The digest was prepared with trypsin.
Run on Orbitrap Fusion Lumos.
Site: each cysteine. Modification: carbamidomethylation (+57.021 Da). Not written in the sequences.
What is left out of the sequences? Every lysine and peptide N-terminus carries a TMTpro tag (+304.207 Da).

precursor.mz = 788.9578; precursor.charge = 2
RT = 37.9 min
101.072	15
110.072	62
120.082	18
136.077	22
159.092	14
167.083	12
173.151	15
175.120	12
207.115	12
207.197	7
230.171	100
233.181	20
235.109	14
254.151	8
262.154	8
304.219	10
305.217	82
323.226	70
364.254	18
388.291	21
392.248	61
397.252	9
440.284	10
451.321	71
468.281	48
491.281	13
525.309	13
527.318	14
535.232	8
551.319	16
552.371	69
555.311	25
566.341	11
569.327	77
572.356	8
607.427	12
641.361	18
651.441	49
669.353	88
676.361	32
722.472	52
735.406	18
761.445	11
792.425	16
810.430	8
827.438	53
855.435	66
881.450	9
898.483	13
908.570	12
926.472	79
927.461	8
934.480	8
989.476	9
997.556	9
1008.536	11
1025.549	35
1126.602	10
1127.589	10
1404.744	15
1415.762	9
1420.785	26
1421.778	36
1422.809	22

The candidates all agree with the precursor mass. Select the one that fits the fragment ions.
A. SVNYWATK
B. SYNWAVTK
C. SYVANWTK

Answer: B
Matching b and y ions: 5 for A, 12 for B and 6 for C.

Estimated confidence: almost certain
Assignments: {"451.321": "y1+", "552.371": "y2+", "651.441": "y3+", "722.472": "y4+", "908.570": "y5+", "392.248": "b1+", "555.311": "b2+", "669.353": "b3+", "855.435": "b4+", "926.472": "b5+", "1025.549": "b6+", "1126.602": "b7+", "364.254": "a1+", "527.318": "a2+", "641.361": "a3+", "827.438": "a4+", "898.483": "a5+", "535.232": "int YNWA", "136.077": "Imm-Y", "159.092": "Imm-W", "305.217": "cleaved tag"}